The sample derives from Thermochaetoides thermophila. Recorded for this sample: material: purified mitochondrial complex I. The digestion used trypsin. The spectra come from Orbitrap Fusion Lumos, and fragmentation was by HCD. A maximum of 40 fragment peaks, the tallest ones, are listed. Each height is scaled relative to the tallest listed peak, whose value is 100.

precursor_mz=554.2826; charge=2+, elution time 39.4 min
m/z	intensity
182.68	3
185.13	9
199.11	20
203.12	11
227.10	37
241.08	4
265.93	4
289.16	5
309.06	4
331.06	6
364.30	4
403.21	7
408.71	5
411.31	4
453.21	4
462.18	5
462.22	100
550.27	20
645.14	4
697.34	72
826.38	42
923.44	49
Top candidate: ALPEFFNNR (99%)
Modifications: none; Calculated mass: 1106.5509 Da; Intensity explained: 87%; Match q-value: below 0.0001; Order not shown by the fragments: A1-L2, N8-R9
Assigned peaks:
289.16 y2
403.21 y3
550.27 y4
697.34 y5
826.38 y6
923.44 y7
462.22 y7²⁺
185.13 b2
453.21 y7-H2O²⁺
199.11 PE-CO internal
227.10 PE internal